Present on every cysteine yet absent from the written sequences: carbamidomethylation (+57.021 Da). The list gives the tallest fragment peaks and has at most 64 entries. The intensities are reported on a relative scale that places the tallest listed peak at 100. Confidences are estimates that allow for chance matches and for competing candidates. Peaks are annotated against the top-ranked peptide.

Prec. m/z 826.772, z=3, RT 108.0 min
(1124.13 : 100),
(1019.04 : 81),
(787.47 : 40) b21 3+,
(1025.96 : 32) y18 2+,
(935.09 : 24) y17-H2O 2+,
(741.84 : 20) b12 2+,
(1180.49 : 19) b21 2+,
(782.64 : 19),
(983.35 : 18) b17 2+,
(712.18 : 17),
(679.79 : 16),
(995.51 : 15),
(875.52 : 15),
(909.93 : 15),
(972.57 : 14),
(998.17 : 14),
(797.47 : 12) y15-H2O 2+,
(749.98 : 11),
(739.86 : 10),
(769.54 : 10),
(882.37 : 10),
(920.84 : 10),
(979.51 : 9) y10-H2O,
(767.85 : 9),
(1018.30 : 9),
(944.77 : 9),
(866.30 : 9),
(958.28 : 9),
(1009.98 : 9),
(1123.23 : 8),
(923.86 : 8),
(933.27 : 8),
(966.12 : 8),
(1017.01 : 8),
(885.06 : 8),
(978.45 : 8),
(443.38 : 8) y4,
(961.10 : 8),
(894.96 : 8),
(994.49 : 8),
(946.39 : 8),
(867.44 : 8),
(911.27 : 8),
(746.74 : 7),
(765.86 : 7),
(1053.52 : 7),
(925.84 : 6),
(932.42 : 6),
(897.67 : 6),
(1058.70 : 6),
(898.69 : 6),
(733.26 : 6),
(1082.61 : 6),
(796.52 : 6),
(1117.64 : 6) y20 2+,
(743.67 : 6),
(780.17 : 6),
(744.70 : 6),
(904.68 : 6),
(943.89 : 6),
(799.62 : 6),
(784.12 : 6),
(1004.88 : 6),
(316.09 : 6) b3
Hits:
- DEAIYFKMNIKQPGLSEAPLLT	confident
Modifications: none
Molecular formula: C113H180N26O34S
Bond coverage: 7 of 21
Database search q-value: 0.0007
From protein: Glucose-6-phosphate 1-dehydrogenase (zwf1, O00091)
Location: 377-398
Order not shown by the fragments: D1-E2, Y5-Q12, P13-E17, P19-L21

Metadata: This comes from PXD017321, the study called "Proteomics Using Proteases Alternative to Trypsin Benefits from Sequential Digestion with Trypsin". Taxon: Schizosaccharomyces pombe OY26. Sample conditions: strain: oy26; material: whole cell lysate; extract: in-gel digest with AspN. The protease used was Asp-N. Mass spectrometer LTQ Orbitrap Elite, fragmentation CID. The fragment scans are low resolution (about ±0.5 m/z).